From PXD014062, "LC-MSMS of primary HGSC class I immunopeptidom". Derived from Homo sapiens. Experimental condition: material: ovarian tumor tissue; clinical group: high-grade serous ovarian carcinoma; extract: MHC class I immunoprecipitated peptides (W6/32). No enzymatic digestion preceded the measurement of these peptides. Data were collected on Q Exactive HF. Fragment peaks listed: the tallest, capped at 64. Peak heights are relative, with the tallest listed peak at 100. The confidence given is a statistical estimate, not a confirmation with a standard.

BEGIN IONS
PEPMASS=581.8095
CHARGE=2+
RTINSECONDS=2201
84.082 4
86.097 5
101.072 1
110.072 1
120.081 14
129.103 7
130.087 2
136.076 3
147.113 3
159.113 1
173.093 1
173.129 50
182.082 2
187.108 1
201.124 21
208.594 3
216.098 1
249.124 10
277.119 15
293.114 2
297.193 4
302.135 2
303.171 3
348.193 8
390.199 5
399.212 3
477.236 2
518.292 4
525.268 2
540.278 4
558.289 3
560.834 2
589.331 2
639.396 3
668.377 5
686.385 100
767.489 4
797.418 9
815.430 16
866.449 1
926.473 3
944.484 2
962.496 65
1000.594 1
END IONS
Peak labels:
  686.385 y7
  962.496 y9
  173.129 a2
  201.124 b2
  815.430 y8
  277.119 int. FE
  120.081 imm F
  249.124 int. FE-28
  797.418 y8-18
  348.193 b3
  129.103 y1-18
  86.097 imm L/I
  390.199 y4
  668.377 y7-18
  297.193 int. PAK
  540.278 int. PAKGGE
  518.292 y5
  84.082 imm K-17
  147.113 y1
  399.212 y8-18^2+
  477.236 b4
  130.087 y1-17
  589.331 y6
  944.484 y9-18
Proposed peptide: SIFEPAKGGEK
Confidence in the match: 99%
Calculated mass: 1161.6030 Da
Intensity explained: 90%
Cleavages seen: 7 of 10
Protein's organism: Homo sapiens
Observed mass: 1161.604 Da